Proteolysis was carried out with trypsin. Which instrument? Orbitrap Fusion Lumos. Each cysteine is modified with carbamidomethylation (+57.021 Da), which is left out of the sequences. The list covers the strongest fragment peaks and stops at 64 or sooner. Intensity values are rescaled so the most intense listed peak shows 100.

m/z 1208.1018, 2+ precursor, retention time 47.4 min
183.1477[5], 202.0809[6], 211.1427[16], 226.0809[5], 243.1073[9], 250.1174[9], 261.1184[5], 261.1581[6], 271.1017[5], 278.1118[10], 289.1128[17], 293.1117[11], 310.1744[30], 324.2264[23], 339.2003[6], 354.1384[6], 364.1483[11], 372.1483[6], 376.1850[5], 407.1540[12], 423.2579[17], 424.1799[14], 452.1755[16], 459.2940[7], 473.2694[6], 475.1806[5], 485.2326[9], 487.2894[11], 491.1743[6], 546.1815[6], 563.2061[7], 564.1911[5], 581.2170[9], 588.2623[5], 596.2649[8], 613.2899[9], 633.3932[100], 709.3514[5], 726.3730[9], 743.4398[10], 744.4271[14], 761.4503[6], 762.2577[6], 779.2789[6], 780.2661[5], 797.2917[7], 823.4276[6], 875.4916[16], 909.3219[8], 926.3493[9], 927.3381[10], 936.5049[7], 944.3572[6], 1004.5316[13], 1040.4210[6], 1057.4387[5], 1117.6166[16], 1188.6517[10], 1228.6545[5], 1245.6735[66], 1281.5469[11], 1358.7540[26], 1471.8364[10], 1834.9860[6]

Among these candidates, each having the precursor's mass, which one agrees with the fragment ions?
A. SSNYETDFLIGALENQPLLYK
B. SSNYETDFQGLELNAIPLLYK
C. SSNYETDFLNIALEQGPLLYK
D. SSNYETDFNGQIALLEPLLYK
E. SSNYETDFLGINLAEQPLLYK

A
b and y ions with a match: 18 for A, 10 for B, 12 for C, 10 for D and 14 for E.

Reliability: 99%
Peak assignments: 183.1477 = PL-CO internal; 202.0809 = SN internal; 211.1427 = PL internal; 243.1073 = NQ internal; 250.1174 = NY-CO internal; 261.1184 = a(3); 261.1581 = FL internal; 271.1017 = b(3)-H2O; 278.1118 = NY internal; 289.1128 = b(3); 293.1117 = YE internal; 310.1744 = y(2); 324.2264 = PLL internal; 339.2003 = QPL internal; 354.1384 = ENQ-H2O internal; 364.1483 = TDF internal; 372.1483 = ENQ internal; 376.1850 = DFL internal; 407.1540 = NYE internal; 423.2579 = y(3); 424.1799 = a(4); 452.1755 = b(4); 485.2326 = LENQ internal; 487.2894 = PLLY internal; 563.2061 = b(5)-H2O; 564.1911 = b(5)-NH3; 581.2170 = b(5); 633.3932 = y(5); 744.4271 = y(6)-NH3; 761.4503 = y(6); 779.2789 = b(7)-H2O; 780.2661 = b(7)-NH3; 797.2917 = b(7); 875.4916 = y(7); 926.3493 = b(8)-H2O; 927.3381 = b(8)-NH3; 944.3572 = b(8); 1004.5316 = y(8); 1040.4210 = b(9)-NH3; 1057.4387 = b(9); 1117.6166 = y(9); 1188.6517 = y(10); 1228.6545 = y(11)-NH3; 1245.6735 = y(11); 1281.5469 = b(12)-NH3; 1358.7540 = y(12); 1471.8364 = y(13); 1834.9860 = y(16)